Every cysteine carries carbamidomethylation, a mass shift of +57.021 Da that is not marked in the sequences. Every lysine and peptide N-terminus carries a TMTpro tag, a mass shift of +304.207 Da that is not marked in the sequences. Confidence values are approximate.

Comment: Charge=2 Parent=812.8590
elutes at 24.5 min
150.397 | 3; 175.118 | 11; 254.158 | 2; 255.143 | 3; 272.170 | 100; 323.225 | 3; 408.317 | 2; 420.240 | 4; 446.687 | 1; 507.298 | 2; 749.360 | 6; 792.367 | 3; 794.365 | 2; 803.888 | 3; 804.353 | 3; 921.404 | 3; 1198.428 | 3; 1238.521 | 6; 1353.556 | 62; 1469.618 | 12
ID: DNEEETTDDPR
Probability correct: 99%
Mods: only the fixed ones
Monoisotopic mass: 1623.7185 Da
Explained intensity: 84%
Backbone bonds with an ion: 6 of 10
Precursor neutral mass: 1623.703 Da
Residues the ladder does not order: N2-E4, T6-D8
Ion assignments: y2 = 272.170 | b9 = 1353.556 | y1 = 175.118 | b8 = 1238.521 | b1 = 420.240 | b4 = 792.367 | y2-17 = 255.143 | b5 = 921.404 | precursor-17^2+ = 804.353 | y2-18 = 254.158

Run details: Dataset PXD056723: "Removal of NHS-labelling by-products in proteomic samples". The study covers Homo sapiens and Bos taurus. Sample details: strain: Expi293; material: cell line tryptic peptides; treatment: Tris quench. Proteolysis was carried out with trypsin. Spectra were acquired by HCD fragmentation; the instrument was Orbitrap Ascend.